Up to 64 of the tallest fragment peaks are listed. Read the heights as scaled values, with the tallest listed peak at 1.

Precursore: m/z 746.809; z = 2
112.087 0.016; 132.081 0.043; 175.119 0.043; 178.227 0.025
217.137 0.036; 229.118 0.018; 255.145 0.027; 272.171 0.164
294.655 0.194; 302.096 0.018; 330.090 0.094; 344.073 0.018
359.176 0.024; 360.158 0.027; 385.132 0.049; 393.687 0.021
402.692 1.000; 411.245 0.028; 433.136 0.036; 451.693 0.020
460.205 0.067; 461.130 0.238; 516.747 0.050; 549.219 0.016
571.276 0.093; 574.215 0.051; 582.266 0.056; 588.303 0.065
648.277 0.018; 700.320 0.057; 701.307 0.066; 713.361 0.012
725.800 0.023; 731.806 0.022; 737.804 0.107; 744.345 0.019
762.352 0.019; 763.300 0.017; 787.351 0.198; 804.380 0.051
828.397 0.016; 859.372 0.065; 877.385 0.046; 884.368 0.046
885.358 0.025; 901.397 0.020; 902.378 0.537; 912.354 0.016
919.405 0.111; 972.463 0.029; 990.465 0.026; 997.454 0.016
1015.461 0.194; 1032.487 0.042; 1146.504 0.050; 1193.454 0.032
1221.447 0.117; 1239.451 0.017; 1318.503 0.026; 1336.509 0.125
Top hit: C[Pyro-carbamidomethyl]WMIDSEC[Carbamidomethyl]RPR (0.75)
Observed mass: 1491.603 Da
Peak labels:
* 112.087 = immonium R-NH3
* 175.119 = y1
* 229.118 = int. ID
* 255.145 = y2-NH3
* 272.171 = y2
* 302.096 = a2
* 330.090 = b2
* 359.176 = y5++
* 360.158 = int. MID
* 393.687 = y6-H2O++
* 402.692 = y6++
* 411.245 = y3-NH3
* 433.136 = a3
* 451.693 = y7-NH3++
* 460.205 = y7++
* 461.130 = b3
* 516.747 = y8++
* 571.276 = y4-NH3
* 574.215 = b4
* 582.266 = y9++
* 588.303 = y4
* 700.320 = y5-NH3
* 737.804 = parent-H2O++
* 787.351 = y6-NH3
* 804.380 = y6
* 901.397 = y7-H2O
* 902.378 = y7-NH3
* 919.405 = y7
* 1015.461 = y8-NH3
* 1032.487 = y8
* 1146.504 = y9-NH3
* 1193.454 = a9
* 1221.447 = b9
* 1318.503 = b10

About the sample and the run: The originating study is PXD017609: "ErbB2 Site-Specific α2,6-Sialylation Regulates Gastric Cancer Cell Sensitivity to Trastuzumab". Taxonomy: Homo sapiens. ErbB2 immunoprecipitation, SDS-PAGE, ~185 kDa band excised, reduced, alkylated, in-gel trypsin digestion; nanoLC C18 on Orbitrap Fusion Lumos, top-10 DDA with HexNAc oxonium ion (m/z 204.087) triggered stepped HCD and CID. Recorded for this sample: material: ErbB2 immunoprecipitate, gel band. For digestion, trypsin was used. Peptide fragmentation: HCD.